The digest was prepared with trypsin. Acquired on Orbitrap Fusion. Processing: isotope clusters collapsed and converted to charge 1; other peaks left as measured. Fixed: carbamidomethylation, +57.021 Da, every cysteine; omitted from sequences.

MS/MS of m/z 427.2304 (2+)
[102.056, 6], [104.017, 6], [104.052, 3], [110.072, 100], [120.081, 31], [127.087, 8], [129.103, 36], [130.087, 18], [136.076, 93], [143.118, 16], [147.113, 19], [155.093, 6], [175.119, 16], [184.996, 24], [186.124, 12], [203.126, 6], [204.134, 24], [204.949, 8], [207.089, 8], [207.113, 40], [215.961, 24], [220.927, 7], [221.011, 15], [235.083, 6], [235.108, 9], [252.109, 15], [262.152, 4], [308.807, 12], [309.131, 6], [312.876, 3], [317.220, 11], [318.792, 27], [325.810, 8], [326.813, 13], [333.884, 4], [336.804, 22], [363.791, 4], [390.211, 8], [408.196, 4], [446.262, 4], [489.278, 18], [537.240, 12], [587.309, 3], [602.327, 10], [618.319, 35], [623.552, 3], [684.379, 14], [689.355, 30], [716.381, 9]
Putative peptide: HNGVELGK
Certainty: 0.99
Modified residues: none
Chemical formula: C36H60N12O12
Mass error: +1.0 ppm
Bond coverage: 7 of 7
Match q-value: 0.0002
Order taken from the database: none
Interpreted peaks:
m/z 110.07: H immonium
m/z 129.10: y1-H2O
m/z 204.13: y2
m/z 147.11: y1
m/z 130.09: y1-NH3
m/z 252.11: b2
m/z 186.12: y2-H2O
m/z 537.24: b5
m/z 317.22: y3
m/z 716.38: y7
m/z 235.08: b2-NH3
m/z 102.06: E immonium
m/z 309.13: b3
m/z 408.20: b4
m/z 446.26: y4